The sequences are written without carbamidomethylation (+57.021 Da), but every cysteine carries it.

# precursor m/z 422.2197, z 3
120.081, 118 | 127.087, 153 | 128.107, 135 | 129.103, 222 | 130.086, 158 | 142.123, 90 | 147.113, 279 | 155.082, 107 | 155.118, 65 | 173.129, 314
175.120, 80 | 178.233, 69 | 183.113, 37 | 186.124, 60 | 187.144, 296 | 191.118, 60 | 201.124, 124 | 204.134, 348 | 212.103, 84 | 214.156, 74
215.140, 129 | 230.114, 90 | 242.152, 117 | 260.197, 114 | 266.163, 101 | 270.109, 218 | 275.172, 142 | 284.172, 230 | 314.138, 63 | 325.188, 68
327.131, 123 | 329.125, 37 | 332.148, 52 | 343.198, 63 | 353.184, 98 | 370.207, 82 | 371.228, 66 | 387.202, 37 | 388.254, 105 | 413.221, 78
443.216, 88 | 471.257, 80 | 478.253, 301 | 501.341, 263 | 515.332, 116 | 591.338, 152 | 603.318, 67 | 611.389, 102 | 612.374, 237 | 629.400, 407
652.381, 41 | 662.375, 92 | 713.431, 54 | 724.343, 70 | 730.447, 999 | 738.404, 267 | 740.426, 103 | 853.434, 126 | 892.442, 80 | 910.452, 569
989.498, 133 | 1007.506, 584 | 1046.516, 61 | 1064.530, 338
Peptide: VTGPGDFLGHHK - near certain
Modified residues: none | Calculated monoisotopic mass: 1263.6360 Da | Precursor error: +1.0 ppm | Intensity explained: 46% | Bond coverage: 9 of 11 | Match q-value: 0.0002 | Order taken from the database: V1-T2, G9-H10
Assignments: 1007.51 is y9, 910.45 is y8, 1064.53 is y10, 173.13 is a2, 478.25 is y4, 147.11 is y1, 738.40 is y6, 284.17 is y2, 129.10 is y1-18, 270.11 is int PGD, 130.09 is y1-17, 591.34 is y5, 989.50 is y9-18, 853.43 is y7, 201.12 is b2, 327.13 is int GPGD, 120.08 is immonium F, 266.16 is y2-18, 212.10 is int GPG, 892.44 is y8-18, 1046.52 is y10-18, 332.15 is int GHH, 183.11 is b2-18

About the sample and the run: Organisms in this study: Spodoptera frugiperda and Trichoplusia ni. The sample: strain: High Five; material: cells; extract: tryptic peptides, high pH reversed-phase prefractionated; method: MaxQuant Andromeda peak list, HCD FTMS. Proteins were digested with trypsin. The peak lists were processed by MaxQuant, which moves fragments of known charge to their 1+ m/z.